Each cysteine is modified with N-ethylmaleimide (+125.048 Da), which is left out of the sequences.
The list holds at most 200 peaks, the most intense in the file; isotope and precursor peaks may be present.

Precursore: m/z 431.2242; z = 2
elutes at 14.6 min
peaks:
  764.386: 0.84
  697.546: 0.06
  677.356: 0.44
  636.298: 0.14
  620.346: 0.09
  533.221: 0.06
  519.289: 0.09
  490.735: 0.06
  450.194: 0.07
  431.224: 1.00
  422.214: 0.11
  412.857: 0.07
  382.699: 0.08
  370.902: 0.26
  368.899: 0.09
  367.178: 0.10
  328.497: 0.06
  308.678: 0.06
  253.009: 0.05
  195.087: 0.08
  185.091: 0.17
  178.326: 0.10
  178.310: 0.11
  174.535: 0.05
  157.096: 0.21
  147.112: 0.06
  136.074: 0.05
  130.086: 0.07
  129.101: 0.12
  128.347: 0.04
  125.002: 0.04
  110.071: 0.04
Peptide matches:
1) PSGTSERK (0.99)
Mods: none | Error: -1.6 ppm | From protein: Uncharacterized protein (FGENESH: predicted gene_17.113, A0A0K3CP54) | Organism: Rhodotorula toruloides | Termini: one end was not made by the enzyme
Peaks accounted for: 431.224: precursor^2+; 764.386: y_7; 677.356: y_6; 157.096: a_2; 185.091: b_2; 129.101: y_1-18; 422.214: precursor-18^2+; 519.289: y_4; 620.346: y_5; 382.699: y_7^2+; 130.086: y_1-17; 147.112: y_1

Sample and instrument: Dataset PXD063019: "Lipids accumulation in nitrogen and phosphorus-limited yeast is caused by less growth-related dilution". Organisms in this study: Yarrowia lipolytica and Rhodotorula toruloides. Experimental condition: strain: IFO0880; material: cells; method: label-free data-dependent acquisition, Orbitrap Fusion Lumos. Digest: trypsin. MS/MS fragmentation: HCD.